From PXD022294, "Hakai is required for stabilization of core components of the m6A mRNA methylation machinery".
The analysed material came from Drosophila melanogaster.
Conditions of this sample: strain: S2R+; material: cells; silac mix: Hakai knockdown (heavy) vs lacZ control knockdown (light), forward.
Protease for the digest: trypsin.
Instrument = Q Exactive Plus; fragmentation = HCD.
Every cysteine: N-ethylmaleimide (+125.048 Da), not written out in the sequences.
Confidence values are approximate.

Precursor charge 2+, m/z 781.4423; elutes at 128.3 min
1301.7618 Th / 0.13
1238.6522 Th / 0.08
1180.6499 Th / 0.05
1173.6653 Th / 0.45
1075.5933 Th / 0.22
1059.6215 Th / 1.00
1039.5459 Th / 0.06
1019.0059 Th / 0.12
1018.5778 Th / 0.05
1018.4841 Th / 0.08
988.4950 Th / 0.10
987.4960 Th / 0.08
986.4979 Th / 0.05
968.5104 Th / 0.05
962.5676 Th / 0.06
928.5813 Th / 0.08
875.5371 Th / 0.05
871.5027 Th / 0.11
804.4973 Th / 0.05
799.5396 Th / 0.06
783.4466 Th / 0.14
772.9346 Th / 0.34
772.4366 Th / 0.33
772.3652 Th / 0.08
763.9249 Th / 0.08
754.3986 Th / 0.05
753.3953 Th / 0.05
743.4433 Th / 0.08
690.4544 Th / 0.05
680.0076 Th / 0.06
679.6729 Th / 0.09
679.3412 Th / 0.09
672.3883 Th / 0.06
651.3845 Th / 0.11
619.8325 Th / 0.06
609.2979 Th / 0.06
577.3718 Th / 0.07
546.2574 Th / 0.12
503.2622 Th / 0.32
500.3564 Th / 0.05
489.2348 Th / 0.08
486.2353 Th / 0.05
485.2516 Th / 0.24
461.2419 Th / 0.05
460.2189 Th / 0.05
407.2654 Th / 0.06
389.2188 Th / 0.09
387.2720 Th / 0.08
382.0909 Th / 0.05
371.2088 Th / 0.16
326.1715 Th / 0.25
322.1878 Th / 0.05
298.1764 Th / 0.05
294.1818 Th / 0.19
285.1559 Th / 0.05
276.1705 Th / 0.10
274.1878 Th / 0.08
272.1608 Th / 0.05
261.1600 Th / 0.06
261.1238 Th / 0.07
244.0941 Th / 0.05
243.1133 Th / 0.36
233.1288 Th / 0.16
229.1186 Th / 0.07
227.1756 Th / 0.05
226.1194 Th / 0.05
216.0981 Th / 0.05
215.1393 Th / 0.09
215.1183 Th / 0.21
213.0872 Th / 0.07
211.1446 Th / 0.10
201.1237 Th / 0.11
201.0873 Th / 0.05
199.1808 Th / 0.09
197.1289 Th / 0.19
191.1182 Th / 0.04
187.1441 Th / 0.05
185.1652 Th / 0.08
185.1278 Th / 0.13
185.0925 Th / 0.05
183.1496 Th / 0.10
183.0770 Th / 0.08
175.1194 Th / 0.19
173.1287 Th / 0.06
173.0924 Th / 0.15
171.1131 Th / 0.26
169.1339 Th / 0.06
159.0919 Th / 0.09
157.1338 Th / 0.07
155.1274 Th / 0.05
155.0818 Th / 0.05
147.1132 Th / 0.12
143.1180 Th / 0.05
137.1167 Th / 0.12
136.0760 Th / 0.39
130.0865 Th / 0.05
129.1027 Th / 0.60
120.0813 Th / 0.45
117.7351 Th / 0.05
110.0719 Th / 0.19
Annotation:
120.0813: imm F
129.1027: y1-H2O
130.0865: y1-NH3
143.1180: int(LG-CO)
147.1132: y1
171.1131: int(LG)
185.0925: int(PS)
199.1808: int(LI-CO)
227.1756: int(LI)
233.1288: a2
243.1133: b2-H2O
261.1238: b2
261.1600: int(IF)
276.1705: y2-H2O
285.1559: int(NLG)
294.1818: y2
371.2088: b3-H2O
389.2188: b3
407.2654: y3
485.2516: b4-H2O
486.2353: b4-NH3
503.2622: b4
577.3718: y5
651.3845: y12²⁺
690.4544: y6
772.4366: precursor-H2O²⁺
772.9346: precursor-NH3²⁺
804.4973: y7
875.5371: y8
962.5676: y9
1059.6215: y10
1173.6653: y11
1301.7618: y12
Peptide call: [Acetyl]-AFKNPSANLGLIFK
Confidence: 85%
Other candidates: none close
PTMs: acetylation on the N-terminus | Calculated monoisotopic mass: 1560.8664 Da | Error: +2.3 ppm | Matched intensity: 51% | Bonds covered: 11 of 13 | Residues the ladder does not order: A1-F2, G10-L11